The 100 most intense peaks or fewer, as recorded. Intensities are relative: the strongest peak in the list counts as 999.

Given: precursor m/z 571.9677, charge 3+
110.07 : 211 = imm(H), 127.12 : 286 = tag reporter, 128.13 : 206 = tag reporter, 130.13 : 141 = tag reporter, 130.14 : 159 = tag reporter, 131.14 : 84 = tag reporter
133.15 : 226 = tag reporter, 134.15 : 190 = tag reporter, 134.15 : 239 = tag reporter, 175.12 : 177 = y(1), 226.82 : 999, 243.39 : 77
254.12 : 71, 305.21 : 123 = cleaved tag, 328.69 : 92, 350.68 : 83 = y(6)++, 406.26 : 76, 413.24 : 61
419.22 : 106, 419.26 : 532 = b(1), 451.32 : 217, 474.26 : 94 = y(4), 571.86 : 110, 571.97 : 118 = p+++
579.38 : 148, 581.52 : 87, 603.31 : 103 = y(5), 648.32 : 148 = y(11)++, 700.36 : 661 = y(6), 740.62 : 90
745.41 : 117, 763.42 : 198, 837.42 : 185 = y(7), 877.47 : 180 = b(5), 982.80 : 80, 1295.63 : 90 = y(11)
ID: [+304.2071]-NPFVDHPELADR
Estimated probability: 0.99
Mods: a TMTpro tag on the N-terminus | Chemical formula: C70[13C]7H117N19[15N]2O23 | Monoisotopic mass: 1712.8807 Da | Explained intensity: 63% | Cleavages seen: 6 of 11 | Protein: Uncharacterized protein (Bd1244, Q6MNK5) | Protein positions: 282-293 | Species: Bdellovibrio bacteriovorus | Order not fixed by the main ion series: P2-D5, L9-D11

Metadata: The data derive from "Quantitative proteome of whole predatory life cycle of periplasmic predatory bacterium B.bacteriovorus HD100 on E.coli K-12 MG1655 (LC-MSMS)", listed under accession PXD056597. Taxon: Bdellovibrio bacteriovorus HD100. The proteins had been digested by trypsin. Note that the instrument was Orbitrap Fusion Lumos.